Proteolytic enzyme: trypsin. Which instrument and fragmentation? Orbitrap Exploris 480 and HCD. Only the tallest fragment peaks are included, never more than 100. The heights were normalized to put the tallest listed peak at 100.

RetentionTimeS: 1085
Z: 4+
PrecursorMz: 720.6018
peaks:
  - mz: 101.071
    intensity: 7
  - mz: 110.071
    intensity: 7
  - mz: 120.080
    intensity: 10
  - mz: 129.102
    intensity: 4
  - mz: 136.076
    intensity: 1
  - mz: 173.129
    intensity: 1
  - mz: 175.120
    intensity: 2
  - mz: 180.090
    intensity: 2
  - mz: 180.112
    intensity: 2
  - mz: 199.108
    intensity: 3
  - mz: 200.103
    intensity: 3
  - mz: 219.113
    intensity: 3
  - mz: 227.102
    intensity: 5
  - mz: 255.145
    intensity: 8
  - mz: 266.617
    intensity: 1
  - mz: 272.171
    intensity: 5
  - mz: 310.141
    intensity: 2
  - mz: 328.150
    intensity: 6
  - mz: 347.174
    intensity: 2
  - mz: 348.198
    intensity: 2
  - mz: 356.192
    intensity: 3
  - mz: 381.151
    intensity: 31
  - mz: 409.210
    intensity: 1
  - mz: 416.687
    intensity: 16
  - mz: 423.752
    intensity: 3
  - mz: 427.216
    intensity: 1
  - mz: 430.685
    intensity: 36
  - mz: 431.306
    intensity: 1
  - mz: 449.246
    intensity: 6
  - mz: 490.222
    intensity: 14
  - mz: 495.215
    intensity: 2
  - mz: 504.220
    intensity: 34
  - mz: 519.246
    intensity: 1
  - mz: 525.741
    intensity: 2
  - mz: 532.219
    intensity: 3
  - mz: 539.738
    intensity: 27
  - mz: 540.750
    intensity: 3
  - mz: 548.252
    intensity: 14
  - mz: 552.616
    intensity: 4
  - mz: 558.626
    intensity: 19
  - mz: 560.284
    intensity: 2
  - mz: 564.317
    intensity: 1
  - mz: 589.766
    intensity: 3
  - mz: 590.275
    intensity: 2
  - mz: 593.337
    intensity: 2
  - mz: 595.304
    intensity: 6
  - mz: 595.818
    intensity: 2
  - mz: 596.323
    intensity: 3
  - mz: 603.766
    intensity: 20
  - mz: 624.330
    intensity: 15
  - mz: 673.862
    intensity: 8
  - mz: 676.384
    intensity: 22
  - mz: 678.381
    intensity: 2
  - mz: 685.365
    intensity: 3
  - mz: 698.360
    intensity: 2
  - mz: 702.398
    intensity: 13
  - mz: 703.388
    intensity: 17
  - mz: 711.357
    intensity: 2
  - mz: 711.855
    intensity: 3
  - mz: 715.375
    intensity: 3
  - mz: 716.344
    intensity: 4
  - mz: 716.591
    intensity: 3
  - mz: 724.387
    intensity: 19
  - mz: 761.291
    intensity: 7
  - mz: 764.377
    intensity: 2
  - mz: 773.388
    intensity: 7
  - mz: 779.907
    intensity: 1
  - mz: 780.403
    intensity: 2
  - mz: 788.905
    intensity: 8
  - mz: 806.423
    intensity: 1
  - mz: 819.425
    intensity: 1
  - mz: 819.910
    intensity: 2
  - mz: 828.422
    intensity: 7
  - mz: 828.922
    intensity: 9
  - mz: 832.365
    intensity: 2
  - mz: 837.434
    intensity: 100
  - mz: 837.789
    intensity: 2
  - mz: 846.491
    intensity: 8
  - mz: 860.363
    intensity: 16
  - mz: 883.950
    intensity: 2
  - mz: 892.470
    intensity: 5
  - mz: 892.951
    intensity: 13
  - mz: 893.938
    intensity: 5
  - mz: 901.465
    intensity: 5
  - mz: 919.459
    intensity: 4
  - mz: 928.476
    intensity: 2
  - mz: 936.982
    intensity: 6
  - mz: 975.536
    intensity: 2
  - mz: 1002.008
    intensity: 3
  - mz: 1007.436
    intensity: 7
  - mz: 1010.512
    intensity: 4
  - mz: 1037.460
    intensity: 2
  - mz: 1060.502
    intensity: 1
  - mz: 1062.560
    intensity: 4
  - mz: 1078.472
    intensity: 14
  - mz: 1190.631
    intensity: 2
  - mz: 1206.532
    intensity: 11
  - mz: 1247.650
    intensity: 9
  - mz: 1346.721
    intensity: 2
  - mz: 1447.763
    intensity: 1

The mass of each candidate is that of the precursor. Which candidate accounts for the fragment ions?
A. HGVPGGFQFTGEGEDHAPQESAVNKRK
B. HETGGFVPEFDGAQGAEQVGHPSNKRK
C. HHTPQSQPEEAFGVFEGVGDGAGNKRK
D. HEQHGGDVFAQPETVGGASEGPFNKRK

D

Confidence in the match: 99%
Marked peaks: 431.306 y3, 846.491 y7, 423.752 y7^2, 975.536 y8, 1062.560 y9, 1190.631 y11, 595.818 y11^2, 1247.650 y12, 624.330 y12^2, 1346.721 y13, 673.862 y13^2, 1447.763 y14, 724.387 y14^2, 788.905 y15^2, 837.434 y16^2, 558.626 y16^3, 901.465 y17^2, 936.982 y18^2, 1010.512 y19^2, 764.377 y22^3, 532.219 b4, 266.617 b4^2, 761.291 b7, 381.151 b7^2, 860.363 b8, 430.685 b8^2, 1007.436 b9, 504.220 b9^2, 1078.472 b10, 539.738 b10^2, 1206.532 b11, 603.766 b11^2, 129.102 y1-H2O, 715.375 y14-H2O^2, 779.907 y15-H2O^2, 780.403 y15-NH3^2, 828.422 y16-H2O^2, 828.922 y16-NH3^2, 892.470 y17-H2O^2, 892.951 y17-NH3^2, 928.476 y18-NH3^2, 1002.008 y19-NH3^2, 495.215 b9-H2O^2, 1037.460 b21-NH3^2, 832.365 a8, 716.344 precursor-NH3^4, 199.108 int. PE-CO, 200.103 int. AQ, 219.113 int. FA, 227.102 int. PE, 310.141 int. PET-H2O, 328.150 int. PET, 347.174 int. FAQ, 427.216 int. PETV, 101.071 Imm-Q, 110.071 Imm-H, 120.080 Imm-F, 716.591 precursor-NH3^4 isotope